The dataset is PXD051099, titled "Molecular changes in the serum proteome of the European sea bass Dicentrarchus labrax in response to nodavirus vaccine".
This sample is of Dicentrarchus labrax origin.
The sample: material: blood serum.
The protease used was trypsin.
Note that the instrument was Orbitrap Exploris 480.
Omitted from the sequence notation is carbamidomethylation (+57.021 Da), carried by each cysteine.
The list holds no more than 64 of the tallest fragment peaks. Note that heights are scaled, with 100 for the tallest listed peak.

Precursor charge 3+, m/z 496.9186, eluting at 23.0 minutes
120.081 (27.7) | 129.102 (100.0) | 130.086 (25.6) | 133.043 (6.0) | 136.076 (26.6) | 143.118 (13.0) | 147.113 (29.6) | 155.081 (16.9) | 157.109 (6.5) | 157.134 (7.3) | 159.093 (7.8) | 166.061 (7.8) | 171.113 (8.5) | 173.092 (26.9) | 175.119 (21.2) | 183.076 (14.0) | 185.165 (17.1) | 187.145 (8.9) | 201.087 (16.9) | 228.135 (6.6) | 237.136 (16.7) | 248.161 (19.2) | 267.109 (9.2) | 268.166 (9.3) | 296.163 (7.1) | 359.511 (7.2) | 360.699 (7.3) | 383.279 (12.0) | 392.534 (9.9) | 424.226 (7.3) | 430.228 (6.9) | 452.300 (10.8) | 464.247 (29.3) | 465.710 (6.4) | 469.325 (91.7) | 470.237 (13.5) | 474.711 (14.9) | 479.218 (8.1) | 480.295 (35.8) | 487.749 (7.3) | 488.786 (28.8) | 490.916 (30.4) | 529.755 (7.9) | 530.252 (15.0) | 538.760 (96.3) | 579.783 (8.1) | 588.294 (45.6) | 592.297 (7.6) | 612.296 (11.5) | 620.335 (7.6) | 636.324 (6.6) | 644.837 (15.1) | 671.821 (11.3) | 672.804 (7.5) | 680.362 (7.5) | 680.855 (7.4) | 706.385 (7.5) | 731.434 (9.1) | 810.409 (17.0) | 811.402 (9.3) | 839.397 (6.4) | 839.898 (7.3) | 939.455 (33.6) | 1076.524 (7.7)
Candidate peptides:
1. EAIVHENYRETK	confident, 99%
Modified residues: none
Molecular formula: C64H101N19O22
Calculated mass: 1487.7369 Da
Precursor mass error: -1.9 ppm
Neutral mass: 1487.734 Da
Order not shown by the fragments: N7-E10
Matched peaks: [(129.102, "y1-H2O"), (130.086, "y1-NH3"), (136.076, "Y immonium"), (147.113, "y1"), (173.092, "a2"), (183.076, "b2-H2O"), (201.087, "b2"), (237.136, "internal VH"), (248.161, "y2"), (267.109, "internal HE"), (296.163, "b3-H2O"), (392.534, "y9+++"), (430.228, "y10+++"), (470.237, "y7++"), (490.916, "precursor-H2O+++"), (529.755, "y8-H2O++"), (530.252, "y8-NH3++"), (538.760, "y8++"), (579.783, "y9-NH3++"), (588.294, "y9++"), (612.296, "b10-H2O++"), (636.324, "y10-NH3++"), (644.837, "y10++"), (671.821, "b11++"), (680.362, "y11++"), (810.409, "y6"), (939.455, "y7"), (1076.524, "y8")]